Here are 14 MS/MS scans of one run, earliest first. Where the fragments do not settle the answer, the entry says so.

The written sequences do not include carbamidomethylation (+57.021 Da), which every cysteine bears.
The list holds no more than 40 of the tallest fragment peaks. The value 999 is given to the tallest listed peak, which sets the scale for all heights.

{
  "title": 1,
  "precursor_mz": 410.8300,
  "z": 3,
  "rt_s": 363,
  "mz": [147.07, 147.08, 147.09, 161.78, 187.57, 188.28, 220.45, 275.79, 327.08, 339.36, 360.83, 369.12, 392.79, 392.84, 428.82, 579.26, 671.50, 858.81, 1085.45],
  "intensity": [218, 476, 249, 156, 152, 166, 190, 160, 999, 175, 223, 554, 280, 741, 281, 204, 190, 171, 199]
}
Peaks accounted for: no assignments
Peptide: none found

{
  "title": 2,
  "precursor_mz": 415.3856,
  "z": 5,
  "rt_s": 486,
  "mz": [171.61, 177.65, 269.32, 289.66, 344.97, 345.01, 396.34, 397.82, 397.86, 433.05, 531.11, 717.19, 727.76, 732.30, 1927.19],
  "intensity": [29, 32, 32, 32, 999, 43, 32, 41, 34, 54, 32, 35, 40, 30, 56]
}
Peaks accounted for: no assignments
Peptide: none found

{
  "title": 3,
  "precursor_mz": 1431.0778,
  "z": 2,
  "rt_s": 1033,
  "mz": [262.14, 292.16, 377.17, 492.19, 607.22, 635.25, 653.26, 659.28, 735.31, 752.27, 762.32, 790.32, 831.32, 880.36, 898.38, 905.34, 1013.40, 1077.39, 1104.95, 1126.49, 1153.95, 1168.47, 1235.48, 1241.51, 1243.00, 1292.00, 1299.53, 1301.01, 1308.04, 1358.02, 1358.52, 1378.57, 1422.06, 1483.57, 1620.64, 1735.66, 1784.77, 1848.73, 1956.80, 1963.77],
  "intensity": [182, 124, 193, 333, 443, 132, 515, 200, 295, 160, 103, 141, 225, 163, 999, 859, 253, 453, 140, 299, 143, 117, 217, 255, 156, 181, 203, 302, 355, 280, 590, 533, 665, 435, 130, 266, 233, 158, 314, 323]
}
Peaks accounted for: no assignments
Peptide: no reliable match

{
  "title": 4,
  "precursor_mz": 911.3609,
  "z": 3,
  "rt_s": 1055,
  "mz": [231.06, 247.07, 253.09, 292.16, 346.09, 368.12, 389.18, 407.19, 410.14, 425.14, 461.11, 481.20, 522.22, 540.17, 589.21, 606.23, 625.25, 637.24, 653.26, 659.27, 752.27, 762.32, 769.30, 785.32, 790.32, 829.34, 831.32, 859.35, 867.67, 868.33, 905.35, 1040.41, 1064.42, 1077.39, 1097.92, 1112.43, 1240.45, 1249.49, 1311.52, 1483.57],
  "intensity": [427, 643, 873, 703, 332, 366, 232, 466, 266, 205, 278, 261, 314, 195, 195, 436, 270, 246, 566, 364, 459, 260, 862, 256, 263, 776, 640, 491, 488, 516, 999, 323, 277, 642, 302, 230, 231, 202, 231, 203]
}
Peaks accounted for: no assignments
Peptide: unidentified

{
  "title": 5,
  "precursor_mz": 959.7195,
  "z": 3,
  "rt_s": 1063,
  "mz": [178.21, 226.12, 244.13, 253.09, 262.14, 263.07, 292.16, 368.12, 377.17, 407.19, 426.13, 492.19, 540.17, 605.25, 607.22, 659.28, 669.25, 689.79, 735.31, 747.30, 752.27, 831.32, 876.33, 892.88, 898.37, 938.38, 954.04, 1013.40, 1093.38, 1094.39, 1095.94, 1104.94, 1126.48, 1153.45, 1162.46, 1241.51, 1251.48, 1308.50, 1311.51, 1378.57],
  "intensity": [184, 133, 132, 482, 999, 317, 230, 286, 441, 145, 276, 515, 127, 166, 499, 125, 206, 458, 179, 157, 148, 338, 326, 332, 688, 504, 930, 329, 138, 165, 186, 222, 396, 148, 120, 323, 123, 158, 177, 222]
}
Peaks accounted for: no assignments
Peptide: not identified

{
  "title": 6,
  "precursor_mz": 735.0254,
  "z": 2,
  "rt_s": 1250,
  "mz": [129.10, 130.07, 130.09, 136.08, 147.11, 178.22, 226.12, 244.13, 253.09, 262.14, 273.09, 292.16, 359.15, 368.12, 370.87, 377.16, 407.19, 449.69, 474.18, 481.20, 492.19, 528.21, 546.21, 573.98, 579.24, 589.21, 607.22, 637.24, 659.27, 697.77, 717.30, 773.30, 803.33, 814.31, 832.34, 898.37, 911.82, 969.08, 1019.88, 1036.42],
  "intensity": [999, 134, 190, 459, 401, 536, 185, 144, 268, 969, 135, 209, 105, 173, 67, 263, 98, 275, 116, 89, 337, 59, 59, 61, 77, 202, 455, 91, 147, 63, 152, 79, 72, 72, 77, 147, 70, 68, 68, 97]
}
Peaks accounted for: no assignments
Peptide: unidentified

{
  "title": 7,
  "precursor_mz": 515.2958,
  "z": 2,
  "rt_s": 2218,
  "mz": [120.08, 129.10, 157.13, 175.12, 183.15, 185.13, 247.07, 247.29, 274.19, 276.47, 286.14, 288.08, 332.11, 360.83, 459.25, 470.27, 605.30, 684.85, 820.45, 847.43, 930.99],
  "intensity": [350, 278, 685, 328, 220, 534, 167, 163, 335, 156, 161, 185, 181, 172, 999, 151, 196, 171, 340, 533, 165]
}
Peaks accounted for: no assignments
Peptide: none found

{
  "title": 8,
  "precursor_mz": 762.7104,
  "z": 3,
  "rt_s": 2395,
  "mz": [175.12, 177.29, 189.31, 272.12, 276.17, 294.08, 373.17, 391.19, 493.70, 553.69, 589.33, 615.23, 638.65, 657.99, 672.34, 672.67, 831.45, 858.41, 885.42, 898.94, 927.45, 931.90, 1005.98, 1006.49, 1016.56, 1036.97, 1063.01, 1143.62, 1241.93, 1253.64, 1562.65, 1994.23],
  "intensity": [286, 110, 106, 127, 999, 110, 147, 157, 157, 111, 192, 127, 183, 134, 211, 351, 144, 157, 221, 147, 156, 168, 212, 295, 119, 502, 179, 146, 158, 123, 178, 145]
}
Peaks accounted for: y1 = 175.12, b2 = 276.17, y3 = 391.19, b17++ = 1005.98
Peptide: KFIFM(+15.99)NTDTTVRQEPADTR, probability 50%

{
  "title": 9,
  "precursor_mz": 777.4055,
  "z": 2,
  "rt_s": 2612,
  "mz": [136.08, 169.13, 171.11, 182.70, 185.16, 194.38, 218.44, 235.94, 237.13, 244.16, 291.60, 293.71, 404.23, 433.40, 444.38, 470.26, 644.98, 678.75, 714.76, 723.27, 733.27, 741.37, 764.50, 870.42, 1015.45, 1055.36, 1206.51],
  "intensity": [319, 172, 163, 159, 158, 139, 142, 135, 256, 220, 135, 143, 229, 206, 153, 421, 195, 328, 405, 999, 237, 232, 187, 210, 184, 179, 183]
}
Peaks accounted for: no assignments
Peptide: no peptide assigned

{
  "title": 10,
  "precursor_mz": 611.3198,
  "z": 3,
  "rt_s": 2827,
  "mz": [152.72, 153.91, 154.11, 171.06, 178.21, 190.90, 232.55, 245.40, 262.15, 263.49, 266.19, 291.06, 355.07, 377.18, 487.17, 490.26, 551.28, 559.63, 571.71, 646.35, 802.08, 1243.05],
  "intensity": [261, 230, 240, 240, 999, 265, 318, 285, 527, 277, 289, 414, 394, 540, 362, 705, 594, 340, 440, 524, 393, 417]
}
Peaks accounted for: y2 = 262.15, y3 = 377.18, y4 = 490.26, y6 = 646.35
Peptide: FAGGLHLAGFNTGVIDSR, probability 60%

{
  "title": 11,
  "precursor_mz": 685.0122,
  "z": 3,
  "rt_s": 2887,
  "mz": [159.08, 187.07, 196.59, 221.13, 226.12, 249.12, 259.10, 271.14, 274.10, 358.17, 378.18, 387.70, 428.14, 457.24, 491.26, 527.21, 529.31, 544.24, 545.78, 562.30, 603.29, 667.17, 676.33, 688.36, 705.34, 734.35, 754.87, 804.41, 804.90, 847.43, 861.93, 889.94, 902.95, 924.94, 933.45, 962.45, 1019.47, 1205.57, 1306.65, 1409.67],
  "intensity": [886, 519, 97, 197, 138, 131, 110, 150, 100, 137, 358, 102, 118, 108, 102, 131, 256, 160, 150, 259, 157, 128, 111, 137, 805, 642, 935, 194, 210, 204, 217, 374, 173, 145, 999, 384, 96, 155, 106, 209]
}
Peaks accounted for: a2 = 221.13, b2 = 249.12, y4 = 529.31, y15++ = 902.95, y11 = 1306.65, b12 = 1409.67
Peptide: FTEIQQAYEVLSDPEKR, probability 35%
Probable second peptide in the scan: DASGNVVGFDKDIGDALCAK/3 at m/z 684.66, with b2 = 187.07, b3 = 274.10, y3 = 378.18, y4 = 491.26, b6 = 544.24, y5 = 562.30, y7 = 734.35, y8 = 847.43, y9 = 962.45

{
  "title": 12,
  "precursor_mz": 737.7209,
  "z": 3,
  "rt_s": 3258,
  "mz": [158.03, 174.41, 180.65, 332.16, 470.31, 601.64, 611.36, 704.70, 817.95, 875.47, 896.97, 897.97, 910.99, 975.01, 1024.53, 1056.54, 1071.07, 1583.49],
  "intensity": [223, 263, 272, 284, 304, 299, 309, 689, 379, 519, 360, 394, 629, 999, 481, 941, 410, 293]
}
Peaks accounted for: no assignments
Peptide: no confident match

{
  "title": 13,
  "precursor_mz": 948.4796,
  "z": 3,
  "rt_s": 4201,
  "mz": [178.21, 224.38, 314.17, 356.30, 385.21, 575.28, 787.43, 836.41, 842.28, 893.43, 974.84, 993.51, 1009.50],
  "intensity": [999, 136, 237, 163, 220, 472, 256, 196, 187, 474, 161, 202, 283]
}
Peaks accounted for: b3 = 314.17, b4 = 385.21, y5 = 575.28, y7 = 787.43, y19++ = 1009.50
Peptide: (+42.01)-SAIATGSPVPGTTESLESDLTVIPESSR, probability 60%

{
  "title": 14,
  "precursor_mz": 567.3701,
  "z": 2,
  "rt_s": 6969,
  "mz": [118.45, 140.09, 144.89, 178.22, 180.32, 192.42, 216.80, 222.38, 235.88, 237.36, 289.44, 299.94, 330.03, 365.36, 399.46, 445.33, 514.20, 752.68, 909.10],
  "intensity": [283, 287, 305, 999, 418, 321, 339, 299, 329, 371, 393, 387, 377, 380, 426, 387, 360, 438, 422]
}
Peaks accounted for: no assignments
Peptide: unassigned

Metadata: The sample material stems from Mycolicibacterium smegmatis. Anti-FLAG M2 resin immunoprecipitation from lysates, elution with 3x FLAG peptide, tryptic digestion; nanoLC on Acclaim PepMap100 50 cm column coupled to Orbitrap Fusion Lumos, label-free. Sample details: material: cells; genotype: CarD-FLAG; treatment: anhydrotetracycline induction; dose: 1 ng/mL anhydrotetracycline; time: stationary phase (24 h); medium: Middlebrook 7H9 with 0.2% glycerol and 0.05% Tween 80; extract: anti-FLAG immunoprecipitation eluate. The proteins had been digested by trypsin. Instrument: Orbitrap Fusion Lumos (fragmentation by HCD).